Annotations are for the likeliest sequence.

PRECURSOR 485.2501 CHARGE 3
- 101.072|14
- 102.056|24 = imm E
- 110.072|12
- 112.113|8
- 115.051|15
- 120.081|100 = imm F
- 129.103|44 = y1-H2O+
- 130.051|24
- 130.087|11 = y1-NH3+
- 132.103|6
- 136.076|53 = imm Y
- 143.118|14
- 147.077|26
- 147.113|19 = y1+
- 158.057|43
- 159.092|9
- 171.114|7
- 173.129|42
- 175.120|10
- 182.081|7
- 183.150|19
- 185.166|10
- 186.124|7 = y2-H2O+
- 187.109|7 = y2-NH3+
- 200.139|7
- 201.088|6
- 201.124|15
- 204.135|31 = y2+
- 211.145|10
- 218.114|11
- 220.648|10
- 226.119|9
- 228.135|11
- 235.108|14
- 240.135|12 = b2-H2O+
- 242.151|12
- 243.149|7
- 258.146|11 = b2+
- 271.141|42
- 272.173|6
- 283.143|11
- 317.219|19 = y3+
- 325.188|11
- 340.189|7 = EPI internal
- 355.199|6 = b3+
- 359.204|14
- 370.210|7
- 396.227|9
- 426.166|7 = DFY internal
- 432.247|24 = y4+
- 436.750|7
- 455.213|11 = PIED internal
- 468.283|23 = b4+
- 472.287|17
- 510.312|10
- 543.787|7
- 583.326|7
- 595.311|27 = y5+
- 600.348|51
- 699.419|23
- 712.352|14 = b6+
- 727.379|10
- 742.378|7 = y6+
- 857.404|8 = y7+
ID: KEPIEDFYDIGK [0.99]
PTMs: none | Calculated monoisotopic mass: 1452.7137 Da | Share of listed intensity explained: 44%

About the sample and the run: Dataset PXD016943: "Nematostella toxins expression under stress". The sample analysed here came from Nematostella vectensis. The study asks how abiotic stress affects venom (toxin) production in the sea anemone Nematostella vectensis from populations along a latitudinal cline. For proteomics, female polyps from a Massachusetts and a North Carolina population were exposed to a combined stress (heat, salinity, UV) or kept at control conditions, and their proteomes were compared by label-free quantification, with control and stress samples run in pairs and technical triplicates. Conditions of this sample: material: whole polyps (3 females pooled); strain: North Carolina population; treatment: control (20 °C, normal conditions). Cleavage enzyme: trypsin. Fragmentation by HCD; spectra measured on Q Exactive.